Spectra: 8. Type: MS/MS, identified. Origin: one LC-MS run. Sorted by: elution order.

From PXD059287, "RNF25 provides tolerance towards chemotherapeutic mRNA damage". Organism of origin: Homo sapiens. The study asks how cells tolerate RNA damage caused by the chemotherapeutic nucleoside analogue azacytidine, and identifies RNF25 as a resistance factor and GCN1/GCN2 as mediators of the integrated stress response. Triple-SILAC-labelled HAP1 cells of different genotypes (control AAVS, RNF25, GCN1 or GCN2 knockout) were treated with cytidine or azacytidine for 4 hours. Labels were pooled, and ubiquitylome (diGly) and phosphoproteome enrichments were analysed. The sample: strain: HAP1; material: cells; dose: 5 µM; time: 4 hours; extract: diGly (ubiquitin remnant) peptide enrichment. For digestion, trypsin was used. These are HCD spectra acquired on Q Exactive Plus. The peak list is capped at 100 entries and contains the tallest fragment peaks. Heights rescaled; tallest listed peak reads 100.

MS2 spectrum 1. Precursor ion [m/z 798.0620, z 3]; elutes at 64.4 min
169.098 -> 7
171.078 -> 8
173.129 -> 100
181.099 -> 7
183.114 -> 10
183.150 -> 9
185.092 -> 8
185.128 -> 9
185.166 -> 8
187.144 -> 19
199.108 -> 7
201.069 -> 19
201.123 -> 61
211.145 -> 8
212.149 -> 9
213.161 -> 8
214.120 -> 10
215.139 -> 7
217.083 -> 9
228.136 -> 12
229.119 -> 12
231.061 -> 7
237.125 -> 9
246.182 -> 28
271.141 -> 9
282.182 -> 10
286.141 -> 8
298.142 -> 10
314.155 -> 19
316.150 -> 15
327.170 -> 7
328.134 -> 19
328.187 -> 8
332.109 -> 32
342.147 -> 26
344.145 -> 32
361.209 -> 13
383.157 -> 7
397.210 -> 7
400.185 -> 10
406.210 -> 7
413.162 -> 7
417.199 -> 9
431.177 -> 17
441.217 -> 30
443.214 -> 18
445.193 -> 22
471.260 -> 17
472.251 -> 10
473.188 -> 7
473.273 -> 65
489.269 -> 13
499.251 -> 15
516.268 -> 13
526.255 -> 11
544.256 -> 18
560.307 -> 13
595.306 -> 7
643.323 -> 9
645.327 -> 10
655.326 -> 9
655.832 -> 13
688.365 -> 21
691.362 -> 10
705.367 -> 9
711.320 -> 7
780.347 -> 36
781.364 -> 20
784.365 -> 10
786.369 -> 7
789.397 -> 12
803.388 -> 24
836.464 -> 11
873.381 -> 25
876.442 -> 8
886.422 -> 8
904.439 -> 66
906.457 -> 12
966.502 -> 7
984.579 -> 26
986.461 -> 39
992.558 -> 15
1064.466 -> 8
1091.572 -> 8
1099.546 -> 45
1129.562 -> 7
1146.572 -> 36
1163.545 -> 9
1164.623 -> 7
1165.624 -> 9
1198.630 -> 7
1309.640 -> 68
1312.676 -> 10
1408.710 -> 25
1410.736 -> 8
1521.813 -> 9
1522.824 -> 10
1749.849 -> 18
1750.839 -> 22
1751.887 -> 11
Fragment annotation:
ion	m/z
y_2	246.182
y_3	361.209
y_4	489.269
y_5	560.307
y_6	688.365
y_7	803.388
y_8	904.439
y_9	1146.572
y_10	1309.640
y_10 2+	655.326
y_11	1408.710
y_12	1521.813
y_13	1749.849
b_2	201.123
b_3	316.150
b_4	431.177
b_5	544.256
b_6	643.323
y_4-H2O	471.260
y_7-NH3	786.369
y_8-H2O	886.422
y_9-NH3	1129.562
b_2-H2O	183.114
b_3-H2O	298.142
b_4-H2O	413.162
b_5-H2O	526.255
a_2	173.129
a_5	516.268
int. DLV	328.187
int. TDD	332.109
int. DDL	344.145
int. LVC[+125.0477]	441.217
int. DDLV	443.214
int. TDDL	445.193
y_10 2+ 13C	655.832
y_12 13C	1522.824
y_13 13C	1750.839
Peptide call: VTDDLVC[+125.0477]LVYK[+114.0429]TDQAQDVK - good

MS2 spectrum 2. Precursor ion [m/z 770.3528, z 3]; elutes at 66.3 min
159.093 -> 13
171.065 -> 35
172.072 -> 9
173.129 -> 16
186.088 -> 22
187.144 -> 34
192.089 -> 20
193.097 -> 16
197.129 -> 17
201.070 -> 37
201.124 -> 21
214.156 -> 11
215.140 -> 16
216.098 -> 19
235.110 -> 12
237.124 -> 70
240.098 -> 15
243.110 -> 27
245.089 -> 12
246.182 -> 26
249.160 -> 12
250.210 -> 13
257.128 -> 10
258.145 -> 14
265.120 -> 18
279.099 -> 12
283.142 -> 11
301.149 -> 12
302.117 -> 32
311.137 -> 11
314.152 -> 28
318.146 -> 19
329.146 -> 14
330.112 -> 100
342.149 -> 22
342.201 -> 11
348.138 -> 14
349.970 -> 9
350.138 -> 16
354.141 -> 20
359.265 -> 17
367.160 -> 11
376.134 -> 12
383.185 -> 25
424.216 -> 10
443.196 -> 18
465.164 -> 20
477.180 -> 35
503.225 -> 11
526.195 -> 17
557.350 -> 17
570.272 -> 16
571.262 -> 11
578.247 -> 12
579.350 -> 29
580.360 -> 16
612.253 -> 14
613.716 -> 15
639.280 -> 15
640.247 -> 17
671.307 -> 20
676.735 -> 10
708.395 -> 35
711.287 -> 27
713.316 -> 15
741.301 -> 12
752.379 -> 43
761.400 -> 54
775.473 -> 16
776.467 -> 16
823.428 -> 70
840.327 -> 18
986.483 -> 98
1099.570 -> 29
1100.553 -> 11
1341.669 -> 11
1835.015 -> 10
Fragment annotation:
ion	m/z
y_2	246.182
y_3	359.265
y_5	579.350
y_6	708.395
y_7	823.428
y_8	986.483
y_9	1099.570
y_12	1341.669
b_2	330.112
b_3	477.180
b_4	640.247
b_5	711.287
b_6	840.327
a_2	302.117
a_4	612.253
int. QGG	243.110
int. AEQ-H2O	311.137
int. AEQ	329.146
int. EGY	350.138
int. YDEG	465.164
Peptide call: TC[+125.0477]FYAEQGGQIYDEGYLVK - good

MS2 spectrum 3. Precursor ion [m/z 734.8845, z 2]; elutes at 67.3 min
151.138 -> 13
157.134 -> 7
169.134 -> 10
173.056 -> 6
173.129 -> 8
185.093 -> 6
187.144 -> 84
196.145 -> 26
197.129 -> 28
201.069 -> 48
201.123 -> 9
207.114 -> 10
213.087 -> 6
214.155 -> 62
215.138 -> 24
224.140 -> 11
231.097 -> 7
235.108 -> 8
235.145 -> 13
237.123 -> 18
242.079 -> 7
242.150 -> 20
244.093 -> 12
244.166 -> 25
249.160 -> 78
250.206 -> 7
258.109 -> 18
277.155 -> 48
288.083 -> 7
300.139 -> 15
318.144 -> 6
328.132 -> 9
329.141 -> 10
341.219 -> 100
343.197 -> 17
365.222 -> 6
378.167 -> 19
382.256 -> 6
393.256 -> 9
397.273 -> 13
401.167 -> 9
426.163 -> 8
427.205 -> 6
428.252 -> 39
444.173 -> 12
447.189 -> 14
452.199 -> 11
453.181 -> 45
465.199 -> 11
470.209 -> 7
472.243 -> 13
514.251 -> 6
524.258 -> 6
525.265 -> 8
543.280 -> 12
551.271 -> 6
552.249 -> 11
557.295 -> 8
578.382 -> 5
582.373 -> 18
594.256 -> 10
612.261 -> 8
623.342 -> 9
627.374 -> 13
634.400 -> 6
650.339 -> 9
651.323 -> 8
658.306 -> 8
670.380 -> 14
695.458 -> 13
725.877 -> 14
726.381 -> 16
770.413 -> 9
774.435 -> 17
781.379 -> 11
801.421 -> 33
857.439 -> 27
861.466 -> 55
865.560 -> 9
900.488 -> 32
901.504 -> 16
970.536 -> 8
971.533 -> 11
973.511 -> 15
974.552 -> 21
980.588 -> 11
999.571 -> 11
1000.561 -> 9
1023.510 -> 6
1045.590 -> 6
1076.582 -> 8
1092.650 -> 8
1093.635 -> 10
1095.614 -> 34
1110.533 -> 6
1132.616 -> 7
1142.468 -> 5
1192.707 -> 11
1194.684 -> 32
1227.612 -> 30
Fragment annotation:
ion	m/z
y_2	244.166
y_3	341.219
y_4	428.252
y_5	557.295
y_6	670.380
y_7	801.421
y_8	900.488
y_10	1227.612
b_2	242.150
b_3	470.209
b_2-H2O	224.140
b_3-H2O	452.199
b_3-NH3	453.181
b_4-H2O	551.271
b_4-NH3	552.249
b_5-H2O	650.339
b_5-NH3	651.323
b_6-H2O	781.379
b_8-H2O	1023.510
b_9-H2O	1110.533
a_2	214.155
p-H2O 2+	725.877
int. C[+125.0477]VV	427.205
p-H2O 2+ 13C	726.381
Peptide call: QIC[+125.0477]VVMLESPPK - good
Looks chimeric with: TIQEADQDGDSAISFTEFVK [z=3] - b_2 215.138, b_3 343.197, b_4 472.243, b_5 543.280, y_5 623.342, b_6 658.306, y_6 770.413, y_7 857.439

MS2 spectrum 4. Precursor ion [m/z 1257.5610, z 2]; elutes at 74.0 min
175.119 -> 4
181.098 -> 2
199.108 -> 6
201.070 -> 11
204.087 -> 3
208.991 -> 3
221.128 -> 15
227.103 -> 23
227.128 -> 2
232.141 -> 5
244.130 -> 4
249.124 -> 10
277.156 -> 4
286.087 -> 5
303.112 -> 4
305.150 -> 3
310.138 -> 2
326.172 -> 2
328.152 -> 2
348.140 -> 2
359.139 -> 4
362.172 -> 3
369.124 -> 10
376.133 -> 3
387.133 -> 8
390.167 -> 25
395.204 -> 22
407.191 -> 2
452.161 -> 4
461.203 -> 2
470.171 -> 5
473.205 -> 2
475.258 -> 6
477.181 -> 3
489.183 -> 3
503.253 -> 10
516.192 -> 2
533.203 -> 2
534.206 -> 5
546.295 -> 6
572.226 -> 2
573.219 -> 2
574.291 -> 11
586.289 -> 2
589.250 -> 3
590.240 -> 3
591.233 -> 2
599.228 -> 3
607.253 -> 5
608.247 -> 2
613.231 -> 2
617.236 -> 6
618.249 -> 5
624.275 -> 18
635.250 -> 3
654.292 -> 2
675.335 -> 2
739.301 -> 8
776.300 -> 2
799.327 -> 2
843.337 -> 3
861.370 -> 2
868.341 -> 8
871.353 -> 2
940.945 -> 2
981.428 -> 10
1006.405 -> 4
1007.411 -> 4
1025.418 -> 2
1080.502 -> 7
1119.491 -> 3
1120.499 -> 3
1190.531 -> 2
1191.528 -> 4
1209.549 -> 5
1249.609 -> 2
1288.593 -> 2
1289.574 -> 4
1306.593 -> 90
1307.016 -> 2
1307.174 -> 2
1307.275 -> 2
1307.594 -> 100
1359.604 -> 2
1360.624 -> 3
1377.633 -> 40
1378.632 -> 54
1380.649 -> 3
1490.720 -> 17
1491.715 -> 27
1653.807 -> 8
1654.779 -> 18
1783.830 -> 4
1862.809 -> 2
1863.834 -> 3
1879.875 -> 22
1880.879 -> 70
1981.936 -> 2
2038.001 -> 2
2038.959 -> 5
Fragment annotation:
ion	m/z
y_1	175.119
y_2	232.141
y_3	395.204
y_5	624.275
y_6	739.301
y_7	868.341
y_8	981.428
y_9	1080.502
y_10	1209.549
y_11	1306.593
y_12	1377.633
y_13	1490.720
y_16	1879.875
b_2	249.124
b_3	477.181
b_4	534.206
b_5	635.250
y_5-NH3	607.253
y_10-H2O	1191.528
y_11-H2O	1288.593
y_11-NH3	1289.574
b_4-H2O	516.192
b_5-H2O	617.236
b_7-H2O	843.337
b_8-H2O	1006.405
b_9-H2O	1119.491
b_10-H2O	1190.531
a_2	221.128
int. TPE-H2O	310.138
int. PEV	326.172
int. TPE	328.152
int. C[+125.0477]GT-H2O	369.124
int. C[+125.0477]GT	387.133
int. PEY	390.167
int. PEYL	503.253
int. PEYLA	574.291
b_8-H2O 13C	1007.411
b_9-H2O 13C	1120.499
y_12 13C	1378.632
y_13 13C	1491.715
Peptide call: TFC[+125.0477]GTPEYLAPEVLEDNDYGR - good

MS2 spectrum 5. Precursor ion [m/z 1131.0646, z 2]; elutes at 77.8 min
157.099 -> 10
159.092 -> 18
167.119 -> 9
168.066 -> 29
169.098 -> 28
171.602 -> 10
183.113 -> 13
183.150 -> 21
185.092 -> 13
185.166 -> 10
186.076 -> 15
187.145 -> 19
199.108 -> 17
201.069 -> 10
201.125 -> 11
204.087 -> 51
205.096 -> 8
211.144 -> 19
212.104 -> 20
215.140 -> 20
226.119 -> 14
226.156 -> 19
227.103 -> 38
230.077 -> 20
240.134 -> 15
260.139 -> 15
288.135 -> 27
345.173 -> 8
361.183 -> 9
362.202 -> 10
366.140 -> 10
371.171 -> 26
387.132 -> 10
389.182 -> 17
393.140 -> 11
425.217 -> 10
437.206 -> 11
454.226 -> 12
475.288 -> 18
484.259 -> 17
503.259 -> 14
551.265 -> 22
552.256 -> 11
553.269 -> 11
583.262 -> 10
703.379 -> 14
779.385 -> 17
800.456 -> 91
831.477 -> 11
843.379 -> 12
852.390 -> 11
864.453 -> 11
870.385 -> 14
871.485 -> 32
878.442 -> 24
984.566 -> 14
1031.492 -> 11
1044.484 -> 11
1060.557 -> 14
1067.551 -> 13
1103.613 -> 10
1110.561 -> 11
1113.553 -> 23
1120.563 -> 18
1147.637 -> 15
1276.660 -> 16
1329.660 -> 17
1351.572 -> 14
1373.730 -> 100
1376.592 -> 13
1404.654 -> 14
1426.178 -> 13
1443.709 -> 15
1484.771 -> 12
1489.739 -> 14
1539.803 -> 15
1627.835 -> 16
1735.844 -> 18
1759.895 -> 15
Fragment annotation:
ion	m/z
y_3	362.202
y_4	475.288
y_7	800.456
y_8	871.485
y_9	984.566
y_10	1147.637
y_11	1276.660
y_12	1373.730
b_2	288.135
b_3	389.182
y_3-NH3	345.173
b_3-H2O	371.171
b_4-H2O	484.259
b_7-H2O	870.385
a_2	260.139
a_3	361.183
int. C[+125.0477]GT	387.132
imm. W	159.092
Peptide call: TWTLC[+125.0477]GTPEYLAPEVIQSK - good

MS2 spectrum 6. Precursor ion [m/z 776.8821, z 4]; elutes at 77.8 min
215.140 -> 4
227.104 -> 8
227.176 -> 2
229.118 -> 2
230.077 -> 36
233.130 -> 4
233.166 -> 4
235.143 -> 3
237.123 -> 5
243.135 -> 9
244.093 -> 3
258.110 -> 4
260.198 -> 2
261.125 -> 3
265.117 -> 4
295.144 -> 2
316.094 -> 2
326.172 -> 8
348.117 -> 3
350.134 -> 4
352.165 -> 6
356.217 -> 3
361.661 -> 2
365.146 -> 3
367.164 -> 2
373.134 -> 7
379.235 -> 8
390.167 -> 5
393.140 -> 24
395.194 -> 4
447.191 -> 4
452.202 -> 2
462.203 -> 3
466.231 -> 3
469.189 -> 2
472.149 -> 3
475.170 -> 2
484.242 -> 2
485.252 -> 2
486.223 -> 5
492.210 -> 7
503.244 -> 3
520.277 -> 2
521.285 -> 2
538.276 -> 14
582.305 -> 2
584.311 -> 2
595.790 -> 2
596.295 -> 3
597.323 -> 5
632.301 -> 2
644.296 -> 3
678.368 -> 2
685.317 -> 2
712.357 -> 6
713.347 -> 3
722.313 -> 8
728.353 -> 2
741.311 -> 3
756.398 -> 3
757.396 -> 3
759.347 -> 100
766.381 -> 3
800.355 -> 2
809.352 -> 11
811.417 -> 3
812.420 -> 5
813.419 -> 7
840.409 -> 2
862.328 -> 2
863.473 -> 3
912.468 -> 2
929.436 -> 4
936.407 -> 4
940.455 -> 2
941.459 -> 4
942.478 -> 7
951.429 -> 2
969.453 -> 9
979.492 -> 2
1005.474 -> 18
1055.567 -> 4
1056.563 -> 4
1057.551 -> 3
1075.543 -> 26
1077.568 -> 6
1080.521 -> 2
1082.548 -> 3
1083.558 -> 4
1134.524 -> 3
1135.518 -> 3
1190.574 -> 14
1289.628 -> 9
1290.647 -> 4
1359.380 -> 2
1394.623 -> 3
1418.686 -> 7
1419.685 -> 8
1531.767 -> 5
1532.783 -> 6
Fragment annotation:
ion	m/z
y_2	260.198
y_4	520.277
y_6	863.473
y_8	1075.543
y_8 2+	538.276
y_9	1190.574
y_9 2+	595.790
y_10	1289.628
y_11	1418.686
y_12	1531.767
y_12 2+	766.381
b_2	230.077
b_3	393.140
b_4	492.210
y_15-H2O 2+	942.478
b_7-NH3	800.355
a_3	365.146
int. VPE	326.172
int. EII	356.217
int. DQE	373.134
int. PEVSA	484.242
int. LDQE	486.223
int. PEVSAL	597.323
int. PDTK(gg)E	685.317
y_9 2+ 13C	596.295
y_11 13C	1419.685
y_12 13C	1532.783
Peptide call: DNYVPEVSALDQEIIEVDPDTK(gg)EMLK - good or DNYVPEVSALDQEIIEVDPDTKEMLK(gg) - speculative
These differ only in where the modification sits.

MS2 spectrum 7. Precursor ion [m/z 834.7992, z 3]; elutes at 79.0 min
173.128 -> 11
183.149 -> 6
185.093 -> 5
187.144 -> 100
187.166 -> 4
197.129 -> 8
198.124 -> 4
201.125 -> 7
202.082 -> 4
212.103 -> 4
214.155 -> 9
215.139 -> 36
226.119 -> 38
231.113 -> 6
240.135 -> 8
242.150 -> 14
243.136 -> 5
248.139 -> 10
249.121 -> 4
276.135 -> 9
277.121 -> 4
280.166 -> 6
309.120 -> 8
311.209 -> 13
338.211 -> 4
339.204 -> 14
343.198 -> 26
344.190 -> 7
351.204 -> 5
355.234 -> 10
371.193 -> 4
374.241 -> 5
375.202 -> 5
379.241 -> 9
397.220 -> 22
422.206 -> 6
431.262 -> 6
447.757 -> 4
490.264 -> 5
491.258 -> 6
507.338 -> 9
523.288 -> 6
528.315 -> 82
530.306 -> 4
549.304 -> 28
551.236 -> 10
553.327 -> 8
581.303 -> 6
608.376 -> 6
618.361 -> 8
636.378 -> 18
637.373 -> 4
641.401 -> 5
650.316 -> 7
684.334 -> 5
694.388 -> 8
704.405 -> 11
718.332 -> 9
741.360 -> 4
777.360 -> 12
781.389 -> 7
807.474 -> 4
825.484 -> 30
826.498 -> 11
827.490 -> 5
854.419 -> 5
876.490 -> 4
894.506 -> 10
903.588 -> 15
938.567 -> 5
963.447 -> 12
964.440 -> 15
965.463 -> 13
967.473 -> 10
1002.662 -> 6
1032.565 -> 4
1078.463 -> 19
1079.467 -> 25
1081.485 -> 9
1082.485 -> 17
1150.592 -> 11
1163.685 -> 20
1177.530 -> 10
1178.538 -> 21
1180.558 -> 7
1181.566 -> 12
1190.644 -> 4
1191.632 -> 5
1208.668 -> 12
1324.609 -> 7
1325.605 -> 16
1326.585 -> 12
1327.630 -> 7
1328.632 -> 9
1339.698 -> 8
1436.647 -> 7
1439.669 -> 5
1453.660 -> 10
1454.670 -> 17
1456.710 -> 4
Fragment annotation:
ion	m/z
y_2	374.241
y_3	431.262
y_4	528.315
y_5	641.401
y_7	825.484
y_8	938.567
y_11	1163.685
b_2	242.150
b_3	355.234
b_9	894.506
b_13	1208.668
b_14	1339.698
y_7-H2O	807.474
b_3-NH3	338.211
b_9-H2O	876.490
b_13-H2O	1190.644
b_13-NH3	1191.632
a_2	214.155
int. SGG	202.082
int. PGA	226.119
int. PGAL	339.204
int. PGK(gg)	397.220
int. PGALPS	523.288
int. PSLPGK(gg)	694.388
Peptide call: QILLGPNTGLSGGMPGALPSLPGK(gg)I - good or IQLLGPNTGLSGGMPGALPSLPGK(gg)I - speculative
The order of two neighbouring residues is in doubt.

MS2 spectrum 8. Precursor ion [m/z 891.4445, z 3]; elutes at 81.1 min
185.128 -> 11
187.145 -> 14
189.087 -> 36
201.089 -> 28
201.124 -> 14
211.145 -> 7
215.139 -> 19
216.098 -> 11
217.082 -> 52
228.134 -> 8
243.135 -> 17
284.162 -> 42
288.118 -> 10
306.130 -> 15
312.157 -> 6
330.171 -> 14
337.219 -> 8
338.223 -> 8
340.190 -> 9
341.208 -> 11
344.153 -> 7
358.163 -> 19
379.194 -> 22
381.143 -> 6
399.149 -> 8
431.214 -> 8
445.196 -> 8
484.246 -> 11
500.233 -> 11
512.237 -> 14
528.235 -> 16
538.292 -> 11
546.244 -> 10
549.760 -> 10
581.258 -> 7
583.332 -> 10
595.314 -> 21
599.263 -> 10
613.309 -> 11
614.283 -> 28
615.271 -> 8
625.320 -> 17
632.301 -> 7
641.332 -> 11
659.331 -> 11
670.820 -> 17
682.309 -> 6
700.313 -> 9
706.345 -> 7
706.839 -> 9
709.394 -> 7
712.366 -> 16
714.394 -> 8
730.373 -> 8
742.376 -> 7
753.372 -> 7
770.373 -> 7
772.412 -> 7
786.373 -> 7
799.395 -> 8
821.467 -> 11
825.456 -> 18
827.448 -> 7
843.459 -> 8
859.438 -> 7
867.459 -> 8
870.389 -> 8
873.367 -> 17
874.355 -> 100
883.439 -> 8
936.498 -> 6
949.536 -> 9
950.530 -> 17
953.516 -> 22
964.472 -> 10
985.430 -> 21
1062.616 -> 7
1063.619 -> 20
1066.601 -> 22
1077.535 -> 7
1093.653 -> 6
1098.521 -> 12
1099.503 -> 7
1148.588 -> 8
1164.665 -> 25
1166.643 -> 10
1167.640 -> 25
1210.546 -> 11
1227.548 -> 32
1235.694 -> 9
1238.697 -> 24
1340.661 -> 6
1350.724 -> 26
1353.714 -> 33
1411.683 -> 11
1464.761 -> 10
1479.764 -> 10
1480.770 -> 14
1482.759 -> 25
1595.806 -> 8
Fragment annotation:
ion	m/z
y_3	306.130
y_8	964.472
y_9	1077.535
y_10	1148.588
b_2	228.134
b_4	484.246
b_7	870.389
b_8	985.430
b_9	1098.521
b_10	1227.548
b_12	1411.683
b_14	1595.806
y_2-H2O	201.089
y_3-H2O	288.118
y_13-H2O 2+	714.394
b_10-NH3	1210.546
Peptide call: LNQQEQEDLELAIALSK(gg)SEISEA - good